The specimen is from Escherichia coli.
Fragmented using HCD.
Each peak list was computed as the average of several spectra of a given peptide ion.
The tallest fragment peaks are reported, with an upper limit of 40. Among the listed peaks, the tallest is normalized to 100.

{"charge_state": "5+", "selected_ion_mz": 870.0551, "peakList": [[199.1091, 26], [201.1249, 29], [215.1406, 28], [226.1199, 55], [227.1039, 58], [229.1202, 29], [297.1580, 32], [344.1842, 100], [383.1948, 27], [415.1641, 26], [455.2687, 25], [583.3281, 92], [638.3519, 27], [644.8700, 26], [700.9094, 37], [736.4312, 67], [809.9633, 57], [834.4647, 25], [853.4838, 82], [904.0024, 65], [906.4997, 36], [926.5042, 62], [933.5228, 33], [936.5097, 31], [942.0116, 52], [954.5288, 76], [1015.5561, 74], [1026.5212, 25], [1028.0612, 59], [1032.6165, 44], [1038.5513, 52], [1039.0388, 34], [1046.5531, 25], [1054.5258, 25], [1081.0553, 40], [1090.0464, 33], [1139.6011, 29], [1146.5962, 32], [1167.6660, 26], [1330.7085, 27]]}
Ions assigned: {"700.9094": "y12^2+", "736.4312": "y13^2+", "809.9633": "y14^2+", "853.4838": "y15^2+", "904.0024": "y16^2+", "954.5288": "y17^2+", "1028.0612": "y18^2+", "1054.5258": "b18^2+", "1090.0464": "b19^2+", "1146.5962": "b20^2+", "1081.0553": "b19-18^2+", "297.1580": "internal PQA", "344.1842": "internal LET"}
Leading candidate: EAAAQLFEKWLETHPMPQALFTTSFALLQGVMDVTLRR, 0.90
Mods: none; Formula: C198H309N51O55S2; Share of listed intensity explained: 41%; Protein match: Catabolite repressor/activator (cra, P0ACP1); Position in protein: 223-260; Taxon: Escherichia coli